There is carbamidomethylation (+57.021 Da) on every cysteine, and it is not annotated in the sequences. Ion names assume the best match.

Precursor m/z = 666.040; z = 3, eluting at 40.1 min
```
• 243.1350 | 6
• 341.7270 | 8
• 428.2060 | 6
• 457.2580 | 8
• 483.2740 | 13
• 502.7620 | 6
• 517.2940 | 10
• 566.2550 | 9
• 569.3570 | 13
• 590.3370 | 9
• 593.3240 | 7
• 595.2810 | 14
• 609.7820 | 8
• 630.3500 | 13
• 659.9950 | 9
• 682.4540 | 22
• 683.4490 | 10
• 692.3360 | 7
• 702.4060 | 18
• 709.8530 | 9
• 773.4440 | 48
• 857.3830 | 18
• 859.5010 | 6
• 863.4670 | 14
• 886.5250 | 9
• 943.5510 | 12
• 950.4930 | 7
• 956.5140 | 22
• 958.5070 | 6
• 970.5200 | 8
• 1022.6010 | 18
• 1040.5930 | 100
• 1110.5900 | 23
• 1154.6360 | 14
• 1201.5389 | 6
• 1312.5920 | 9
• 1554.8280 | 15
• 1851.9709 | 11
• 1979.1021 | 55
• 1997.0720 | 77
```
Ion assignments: 702.4060 [y6] | 773.4440 [y7] | 886.5250 [y8] | 943.5510 [y9] | 1040.5930 [y10] | 1154.6360 [y11] | 569.3570 [b4] | 341.7270 [b5 2+] | 956.5140 [b7] | 1110.5900 [b9] | 1022.6010 [y10-H2O] | 243.1350 [int. EL]
Peptide matches:
1. RWLLLCNPGLAELIAEK (confidence 99%)
Modified residues: only the fixed ones
Calculated mass: 1995.0976 Da
Matched intensity: 43%
Backbone bonds with an ion: 8 of 16
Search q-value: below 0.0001
From protein: Glycogen phosphorylase, liver form (PYGL, P06737)
Position in protein: 491-507
Stretches of unproven order: R1-L4, E12-K17

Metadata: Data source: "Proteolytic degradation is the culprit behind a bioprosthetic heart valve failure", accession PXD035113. The sample derives from Homo sapiens. The sample was digested using trypsin. Mass spectrometer: maXis.